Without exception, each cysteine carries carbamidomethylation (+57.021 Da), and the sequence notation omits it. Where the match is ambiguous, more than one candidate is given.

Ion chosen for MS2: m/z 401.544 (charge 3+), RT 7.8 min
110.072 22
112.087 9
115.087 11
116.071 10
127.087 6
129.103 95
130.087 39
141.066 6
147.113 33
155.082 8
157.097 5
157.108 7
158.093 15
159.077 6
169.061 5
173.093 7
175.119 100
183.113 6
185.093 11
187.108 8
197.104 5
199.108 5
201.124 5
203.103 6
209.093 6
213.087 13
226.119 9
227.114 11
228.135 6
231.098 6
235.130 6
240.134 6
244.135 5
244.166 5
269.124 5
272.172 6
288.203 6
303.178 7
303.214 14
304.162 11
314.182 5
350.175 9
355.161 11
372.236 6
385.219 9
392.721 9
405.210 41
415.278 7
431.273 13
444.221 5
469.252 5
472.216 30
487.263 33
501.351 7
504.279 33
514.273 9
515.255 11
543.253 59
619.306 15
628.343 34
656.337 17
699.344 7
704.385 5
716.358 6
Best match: SRKDPDVTER (99%)
Molecular formula: C48H83N17O19; Calculated mass: 1201.6051 Da; Intensity explained: 34%; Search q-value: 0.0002; From protein: Supervillin (Svil, Q8K4L3); Protein positions: 134-143; Organism: Mus musculus; Order not fixed by the main ion series: S1-K3
Peak annotations: imm R-NH3 112.087; y(1)-H2O 157.108; y(1)-NH3 158.093; y(1) 175.119; b(2)-NH3 227.114; b(4)-H2O++ 235.130; b(4)++ 244.135; y(2) 304.162; b(6)++ 350.175; b(3) 372.236; y(3) 405.210; b(4)-H2O 469.252; b(4) 487.263; y(4) 504.279; y(5) 619.306; b(6) 699.344; y(6) 716.358

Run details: The material is from Mus musculus. Sample details: strain: C57BL/6J; material: isolated lung alveolar type 2 cells; genotype: Sftpc I73T knock-in (I73T/CreERT). The proteins had been digested by trypsin. Spectra were recorded on Q Exactive HF using HCD fragmentation.